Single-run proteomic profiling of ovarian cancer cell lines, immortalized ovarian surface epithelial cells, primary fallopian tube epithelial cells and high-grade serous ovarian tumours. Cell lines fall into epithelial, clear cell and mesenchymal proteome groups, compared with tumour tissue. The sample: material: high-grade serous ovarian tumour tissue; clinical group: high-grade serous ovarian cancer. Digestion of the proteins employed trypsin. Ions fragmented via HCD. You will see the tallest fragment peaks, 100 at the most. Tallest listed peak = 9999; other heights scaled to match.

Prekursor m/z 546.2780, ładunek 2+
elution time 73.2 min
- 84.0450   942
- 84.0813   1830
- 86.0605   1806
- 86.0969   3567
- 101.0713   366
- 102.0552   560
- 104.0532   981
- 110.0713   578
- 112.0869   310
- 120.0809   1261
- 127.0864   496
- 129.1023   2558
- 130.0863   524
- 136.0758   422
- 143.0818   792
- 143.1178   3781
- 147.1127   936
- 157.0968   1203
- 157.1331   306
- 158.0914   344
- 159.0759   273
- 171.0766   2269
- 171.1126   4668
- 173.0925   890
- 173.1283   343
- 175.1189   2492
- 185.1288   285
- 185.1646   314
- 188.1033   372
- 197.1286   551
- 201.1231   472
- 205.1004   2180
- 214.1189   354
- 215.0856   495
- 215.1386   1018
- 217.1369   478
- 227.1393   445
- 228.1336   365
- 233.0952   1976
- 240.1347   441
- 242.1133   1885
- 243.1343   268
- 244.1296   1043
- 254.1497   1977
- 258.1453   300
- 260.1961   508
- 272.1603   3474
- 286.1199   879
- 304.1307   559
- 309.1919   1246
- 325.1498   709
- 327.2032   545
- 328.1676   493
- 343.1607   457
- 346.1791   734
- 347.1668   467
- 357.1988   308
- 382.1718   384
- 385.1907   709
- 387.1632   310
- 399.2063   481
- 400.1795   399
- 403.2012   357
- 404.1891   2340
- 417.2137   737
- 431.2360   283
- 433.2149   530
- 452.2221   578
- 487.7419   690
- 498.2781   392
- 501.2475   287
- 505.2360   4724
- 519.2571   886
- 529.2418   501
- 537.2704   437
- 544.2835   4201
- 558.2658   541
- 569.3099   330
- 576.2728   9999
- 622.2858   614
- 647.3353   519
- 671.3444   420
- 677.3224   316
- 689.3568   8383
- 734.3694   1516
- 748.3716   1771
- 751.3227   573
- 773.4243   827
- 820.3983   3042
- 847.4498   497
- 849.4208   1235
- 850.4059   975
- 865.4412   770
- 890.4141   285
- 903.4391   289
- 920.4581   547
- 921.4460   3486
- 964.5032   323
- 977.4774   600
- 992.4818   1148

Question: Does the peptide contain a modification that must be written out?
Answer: Yes, report deamidation on N10.

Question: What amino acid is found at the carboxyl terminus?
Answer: R, that is, arginine.

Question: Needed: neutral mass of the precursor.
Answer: First m/z − 1.00728, then × 2: 1090.541 Da.

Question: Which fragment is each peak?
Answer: 175.1189 -> y1, 347.1668 -> y3, 404.1891 -> y4, 505.2360 -> y5, 576.2728 -> y6, 689.3568 -> y7, 820.3983 -> y8, 921.4460 -> y9, 992.4818 -> y10, 171.1126 -> b2, 272.1603 -> b3, 403.2012 -> b4, 158.0914 -> y1-NH3, 387.1632 -> y4-NH3, 558.2658 -> y6-H2O, 671.3444 -> y7-H2O, 903.4391 -> y9-H2O, 452.2221 -> y9-H2O++, 487.7419 -> y10-H2O++, 254.1497 -> b3-H2O, 385.1907 -> b4-H2O, 498.2781 -> b5-H2O, 569.3099 -> b6-H2O, 143.1178 -> a2, 537.2704 -> p-H2O++, 157.1331 -> int. LA-CO, 159.0759 -> int. TG, 173.0925 -> int. AT, 185.1288 -> int. LA, 205.1004 -> int. TM-CO, 215.0856 -> int. TM-H2O, 233.0952 -> int. TM, 286.1199 -> int. ATM-H2O, 304.1307 -> int. ATM, 328.1676 -> int. TML-H2O, 346.1791 -> int. TML, 417.2137 -> int. ATML, 86.0969 -> Imm-L/I, 104.0532 -> Imm-M, 112.0869 -> Imm-R-NH3

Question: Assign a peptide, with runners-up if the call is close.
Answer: VATMLATGGN[Deamidated]R (0.99)

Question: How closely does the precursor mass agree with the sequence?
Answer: Compared with the calculated m/z (546.2793), the error amounts to -2.4 ppm.